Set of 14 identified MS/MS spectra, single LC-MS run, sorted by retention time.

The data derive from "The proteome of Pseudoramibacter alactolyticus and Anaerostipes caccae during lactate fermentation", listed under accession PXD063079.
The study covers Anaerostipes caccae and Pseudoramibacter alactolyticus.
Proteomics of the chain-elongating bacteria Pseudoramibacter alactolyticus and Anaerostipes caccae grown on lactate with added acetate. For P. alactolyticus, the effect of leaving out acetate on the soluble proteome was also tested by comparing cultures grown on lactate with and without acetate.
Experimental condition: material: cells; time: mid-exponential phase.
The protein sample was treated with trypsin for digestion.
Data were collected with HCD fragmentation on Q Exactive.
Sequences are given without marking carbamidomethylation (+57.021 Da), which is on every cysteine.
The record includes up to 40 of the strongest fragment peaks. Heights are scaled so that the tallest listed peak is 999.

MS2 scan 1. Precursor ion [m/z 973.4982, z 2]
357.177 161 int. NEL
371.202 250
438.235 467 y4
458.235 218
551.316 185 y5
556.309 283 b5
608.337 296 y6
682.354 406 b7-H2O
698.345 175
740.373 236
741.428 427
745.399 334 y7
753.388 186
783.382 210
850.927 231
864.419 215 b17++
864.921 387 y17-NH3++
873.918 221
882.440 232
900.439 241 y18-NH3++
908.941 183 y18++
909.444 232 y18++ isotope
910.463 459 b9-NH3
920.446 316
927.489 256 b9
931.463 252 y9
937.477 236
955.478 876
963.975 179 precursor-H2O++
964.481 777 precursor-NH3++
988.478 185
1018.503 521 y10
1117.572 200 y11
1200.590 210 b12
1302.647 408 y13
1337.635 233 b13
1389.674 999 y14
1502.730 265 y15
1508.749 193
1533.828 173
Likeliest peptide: KANELSGQVSGEHGIGYAK isolated at M+1
Assignment confidence: 0.99
Other possibilities: none in contention

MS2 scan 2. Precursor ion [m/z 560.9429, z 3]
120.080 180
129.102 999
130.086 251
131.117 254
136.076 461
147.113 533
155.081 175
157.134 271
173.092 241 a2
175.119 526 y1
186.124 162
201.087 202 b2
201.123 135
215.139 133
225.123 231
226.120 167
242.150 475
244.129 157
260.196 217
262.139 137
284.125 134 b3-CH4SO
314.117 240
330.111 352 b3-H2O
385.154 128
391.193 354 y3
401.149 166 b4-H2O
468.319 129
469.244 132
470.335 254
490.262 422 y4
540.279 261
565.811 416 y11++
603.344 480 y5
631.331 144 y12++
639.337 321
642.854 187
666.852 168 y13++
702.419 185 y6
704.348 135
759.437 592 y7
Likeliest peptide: EAM[+15.9949]AMGADKGVLVTDR isolated at M+1
Assignment confidence: 0.98
Other possibilities: none in contention

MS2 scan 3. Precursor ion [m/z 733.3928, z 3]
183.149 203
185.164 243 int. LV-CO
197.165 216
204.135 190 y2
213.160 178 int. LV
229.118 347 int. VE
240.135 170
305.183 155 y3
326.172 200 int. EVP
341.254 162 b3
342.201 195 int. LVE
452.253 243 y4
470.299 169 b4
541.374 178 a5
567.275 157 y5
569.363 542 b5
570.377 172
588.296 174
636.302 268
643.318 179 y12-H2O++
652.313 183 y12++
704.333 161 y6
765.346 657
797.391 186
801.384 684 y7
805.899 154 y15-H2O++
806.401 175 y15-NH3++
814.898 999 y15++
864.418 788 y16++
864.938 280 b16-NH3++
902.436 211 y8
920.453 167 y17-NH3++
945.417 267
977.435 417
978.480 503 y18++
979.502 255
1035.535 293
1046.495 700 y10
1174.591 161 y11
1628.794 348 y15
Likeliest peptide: KLVEVPIDEKGSTPHDFTGK isolated at M+1
Assignment confidence: 0.99
Other possibilities: none in contention

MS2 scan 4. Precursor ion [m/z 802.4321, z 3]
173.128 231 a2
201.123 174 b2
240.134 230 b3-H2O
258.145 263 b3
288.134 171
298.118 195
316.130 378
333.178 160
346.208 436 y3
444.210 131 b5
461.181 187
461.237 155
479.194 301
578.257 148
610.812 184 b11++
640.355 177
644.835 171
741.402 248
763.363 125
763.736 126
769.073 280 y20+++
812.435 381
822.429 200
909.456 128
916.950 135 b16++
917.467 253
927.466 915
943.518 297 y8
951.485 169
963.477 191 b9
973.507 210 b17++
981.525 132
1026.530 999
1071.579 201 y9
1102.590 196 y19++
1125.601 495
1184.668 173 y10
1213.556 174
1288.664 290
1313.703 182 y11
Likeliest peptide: VTGADKDYIKEIQQENLIAQK isolated at M+1
Assignment confidence: 0.99
Other possibilities: none in contention

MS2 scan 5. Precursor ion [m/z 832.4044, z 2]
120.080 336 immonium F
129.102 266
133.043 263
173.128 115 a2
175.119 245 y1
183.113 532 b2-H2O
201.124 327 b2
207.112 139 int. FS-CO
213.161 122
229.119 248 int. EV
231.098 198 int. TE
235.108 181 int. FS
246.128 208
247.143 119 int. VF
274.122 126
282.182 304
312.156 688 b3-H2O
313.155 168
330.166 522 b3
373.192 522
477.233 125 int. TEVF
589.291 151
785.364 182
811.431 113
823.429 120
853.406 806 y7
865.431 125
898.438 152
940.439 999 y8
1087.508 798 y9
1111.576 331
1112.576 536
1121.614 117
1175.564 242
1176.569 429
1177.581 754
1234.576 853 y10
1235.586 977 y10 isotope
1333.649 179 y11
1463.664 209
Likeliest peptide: VTEVFFSPTYSTER isolated at M+1
Assignment confidence: 0.99
Other possibilities: none in contention

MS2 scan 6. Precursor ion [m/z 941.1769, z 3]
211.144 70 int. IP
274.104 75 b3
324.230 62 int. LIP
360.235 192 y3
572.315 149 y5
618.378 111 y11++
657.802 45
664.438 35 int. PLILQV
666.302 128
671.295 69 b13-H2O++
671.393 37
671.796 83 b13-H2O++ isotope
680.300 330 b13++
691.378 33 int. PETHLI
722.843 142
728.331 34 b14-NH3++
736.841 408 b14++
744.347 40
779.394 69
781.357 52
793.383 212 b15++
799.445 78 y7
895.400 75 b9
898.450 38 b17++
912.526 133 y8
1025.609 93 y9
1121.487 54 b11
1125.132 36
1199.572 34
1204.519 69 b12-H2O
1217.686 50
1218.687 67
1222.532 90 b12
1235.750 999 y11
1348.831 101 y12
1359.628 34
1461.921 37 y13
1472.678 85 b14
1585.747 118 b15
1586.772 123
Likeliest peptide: SGEIGEAHNPETHLIPLILQVPN[+0.9840]GKR isolated at M+1
Assignment confidence: 0.90
Other possibilities: none in contention

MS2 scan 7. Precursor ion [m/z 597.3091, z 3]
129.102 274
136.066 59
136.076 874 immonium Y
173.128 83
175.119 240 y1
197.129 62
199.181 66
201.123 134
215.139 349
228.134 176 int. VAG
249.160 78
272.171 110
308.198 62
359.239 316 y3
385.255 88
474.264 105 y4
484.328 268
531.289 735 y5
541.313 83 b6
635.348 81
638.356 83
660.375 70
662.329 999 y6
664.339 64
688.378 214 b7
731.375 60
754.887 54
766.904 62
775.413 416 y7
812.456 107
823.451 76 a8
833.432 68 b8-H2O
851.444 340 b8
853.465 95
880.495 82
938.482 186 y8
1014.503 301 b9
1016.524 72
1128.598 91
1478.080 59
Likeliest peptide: KVAGQGFYYLMGDIAR isolated at M+1
Assignment confidence: 0.99
Other possibilities: none in contention

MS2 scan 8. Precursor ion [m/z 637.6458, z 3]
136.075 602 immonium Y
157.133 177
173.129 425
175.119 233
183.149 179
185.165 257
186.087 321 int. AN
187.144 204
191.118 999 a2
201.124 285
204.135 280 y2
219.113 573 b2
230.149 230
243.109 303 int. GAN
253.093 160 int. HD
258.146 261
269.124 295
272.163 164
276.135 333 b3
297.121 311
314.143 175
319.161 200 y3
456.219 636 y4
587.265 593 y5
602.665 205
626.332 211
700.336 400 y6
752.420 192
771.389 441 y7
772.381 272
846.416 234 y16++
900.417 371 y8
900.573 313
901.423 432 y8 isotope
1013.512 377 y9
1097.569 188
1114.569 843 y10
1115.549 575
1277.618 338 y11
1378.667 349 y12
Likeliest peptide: FAGANATYTIEALMHDGK isolated at M+1
Assignment confidence: 0.99
Other possibilities: none in contention

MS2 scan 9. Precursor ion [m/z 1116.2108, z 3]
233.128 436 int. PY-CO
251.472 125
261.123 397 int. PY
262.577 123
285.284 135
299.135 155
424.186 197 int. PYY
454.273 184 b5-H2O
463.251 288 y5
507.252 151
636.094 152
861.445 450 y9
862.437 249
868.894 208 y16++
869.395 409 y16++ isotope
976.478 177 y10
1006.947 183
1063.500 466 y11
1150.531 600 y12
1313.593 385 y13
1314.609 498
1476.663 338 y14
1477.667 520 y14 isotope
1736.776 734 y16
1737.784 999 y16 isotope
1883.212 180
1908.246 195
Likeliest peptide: LTVSAPYNSAVATGYLPYYYSSDNGNLSGTAK isolated at M+2
Assignment confidence: 0.85
Other possibilities: none in contention

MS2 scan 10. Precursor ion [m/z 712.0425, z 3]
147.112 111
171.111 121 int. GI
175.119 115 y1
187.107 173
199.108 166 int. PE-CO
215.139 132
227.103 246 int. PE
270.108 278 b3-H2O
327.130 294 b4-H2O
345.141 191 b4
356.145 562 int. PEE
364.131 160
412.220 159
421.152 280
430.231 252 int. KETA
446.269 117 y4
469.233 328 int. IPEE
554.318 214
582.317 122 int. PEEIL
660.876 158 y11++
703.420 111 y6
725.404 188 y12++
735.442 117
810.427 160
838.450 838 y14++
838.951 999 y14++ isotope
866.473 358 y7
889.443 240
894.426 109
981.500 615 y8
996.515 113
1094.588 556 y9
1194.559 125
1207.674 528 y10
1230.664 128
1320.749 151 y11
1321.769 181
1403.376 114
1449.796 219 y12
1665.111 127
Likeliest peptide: ESAGIPEEILLDYKETAVR isolated at M+1
Assignment confidence: 0.99
Other possibilities: none in contention

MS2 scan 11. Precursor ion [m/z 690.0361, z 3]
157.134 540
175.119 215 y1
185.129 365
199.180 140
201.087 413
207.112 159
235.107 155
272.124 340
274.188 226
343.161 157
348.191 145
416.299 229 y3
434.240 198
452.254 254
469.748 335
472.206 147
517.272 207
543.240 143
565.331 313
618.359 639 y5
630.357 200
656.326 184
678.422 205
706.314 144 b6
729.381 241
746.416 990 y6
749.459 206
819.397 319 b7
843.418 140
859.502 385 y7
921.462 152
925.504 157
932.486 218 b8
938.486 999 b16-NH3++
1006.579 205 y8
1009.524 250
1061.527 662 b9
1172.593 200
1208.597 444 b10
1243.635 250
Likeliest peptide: FASDREILEFIQSDLKR isolated at M+1
Assignment confidence: 0.98
Other possibilities: none in contention

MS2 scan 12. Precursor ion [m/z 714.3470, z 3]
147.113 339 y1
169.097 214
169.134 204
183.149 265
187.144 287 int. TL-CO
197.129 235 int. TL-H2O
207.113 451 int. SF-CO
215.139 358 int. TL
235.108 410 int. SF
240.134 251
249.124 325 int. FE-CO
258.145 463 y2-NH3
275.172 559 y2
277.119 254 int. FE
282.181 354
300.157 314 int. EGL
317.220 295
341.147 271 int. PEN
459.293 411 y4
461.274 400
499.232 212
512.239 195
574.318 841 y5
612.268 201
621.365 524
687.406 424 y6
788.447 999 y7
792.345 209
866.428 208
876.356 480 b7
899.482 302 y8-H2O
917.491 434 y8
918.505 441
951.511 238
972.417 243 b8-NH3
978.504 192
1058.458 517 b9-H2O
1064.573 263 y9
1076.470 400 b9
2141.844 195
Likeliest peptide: YPENWEGLSFETLDAIQK isolated at M+1
Assignment confidence: 0.99
Other possibilities: none in contention

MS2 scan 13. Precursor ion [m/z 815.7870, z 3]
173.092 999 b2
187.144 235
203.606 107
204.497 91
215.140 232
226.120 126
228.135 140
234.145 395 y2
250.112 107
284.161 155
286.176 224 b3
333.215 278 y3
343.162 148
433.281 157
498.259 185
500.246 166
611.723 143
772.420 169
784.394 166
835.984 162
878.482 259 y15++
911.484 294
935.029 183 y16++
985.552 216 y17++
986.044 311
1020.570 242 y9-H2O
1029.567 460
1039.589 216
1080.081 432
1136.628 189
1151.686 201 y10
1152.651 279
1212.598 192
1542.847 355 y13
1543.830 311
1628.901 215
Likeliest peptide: TALTSTINVYDILKYDTVVVSK isolated at M+2
Assignment confidence: 0.85
Other possibilities: TALTSTIN[+0.9840]VYDILKYDTVVVSK isolated at M+1 (0.05)

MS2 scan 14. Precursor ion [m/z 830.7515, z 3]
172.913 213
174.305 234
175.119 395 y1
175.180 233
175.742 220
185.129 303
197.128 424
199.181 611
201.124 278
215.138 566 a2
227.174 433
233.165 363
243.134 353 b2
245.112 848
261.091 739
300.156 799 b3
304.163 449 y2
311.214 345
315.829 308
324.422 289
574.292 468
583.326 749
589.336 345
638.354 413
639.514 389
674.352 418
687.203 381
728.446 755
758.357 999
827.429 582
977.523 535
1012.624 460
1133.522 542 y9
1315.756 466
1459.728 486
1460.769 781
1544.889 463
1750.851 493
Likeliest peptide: IEGLDIVSFGPDIFDIHTTDER isolated at M+1
Assignment confidence: 0.90
Other possibilities: none in contention